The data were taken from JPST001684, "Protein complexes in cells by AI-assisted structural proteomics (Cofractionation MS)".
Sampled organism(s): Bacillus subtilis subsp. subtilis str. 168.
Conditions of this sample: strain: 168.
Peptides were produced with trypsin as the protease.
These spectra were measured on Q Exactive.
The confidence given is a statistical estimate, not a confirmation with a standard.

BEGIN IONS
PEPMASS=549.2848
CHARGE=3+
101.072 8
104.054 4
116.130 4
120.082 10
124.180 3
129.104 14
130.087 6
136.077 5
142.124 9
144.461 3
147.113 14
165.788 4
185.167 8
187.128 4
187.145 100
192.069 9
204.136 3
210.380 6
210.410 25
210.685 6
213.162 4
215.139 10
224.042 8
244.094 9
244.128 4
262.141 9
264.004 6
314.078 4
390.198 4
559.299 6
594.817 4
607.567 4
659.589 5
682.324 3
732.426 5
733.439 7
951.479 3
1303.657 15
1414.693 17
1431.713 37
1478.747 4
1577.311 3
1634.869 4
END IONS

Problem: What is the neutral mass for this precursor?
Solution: In daltons, 1644.833, from (m/z − 1.00728) × 3.

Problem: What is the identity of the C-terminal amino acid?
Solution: The residue is lysine (K).

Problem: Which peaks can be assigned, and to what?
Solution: 187.15 a2+; 1431.71 y13+; 1414.69 y13-NH3+; 1303.66 y12+; 129.10 y1-H2O+; 147.11 y1+; 215.14 b2+; 244.09 internal QD; 262.14 y2+; 101.07 imm Q; 130.09 y1-NH3+; 559.30 y10++; 244.13 y2-H2O+; 594.82 y11++; 390.20 y4+

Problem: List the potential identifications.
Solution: TIQDAIDRLTEGADK
Certainty: 99%
Could also be: none

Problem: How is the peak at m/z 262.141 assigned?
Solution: Peak m/z 262.141 -> y2+: the last 2 residues (DK), charge 1+.

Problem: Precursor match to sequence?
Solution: That is an error of +0.4 ppm, since the calculated m/z is 549.2846.

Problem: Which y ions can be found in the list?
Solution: y1, y2, y4, y10, y11, y12 and y13.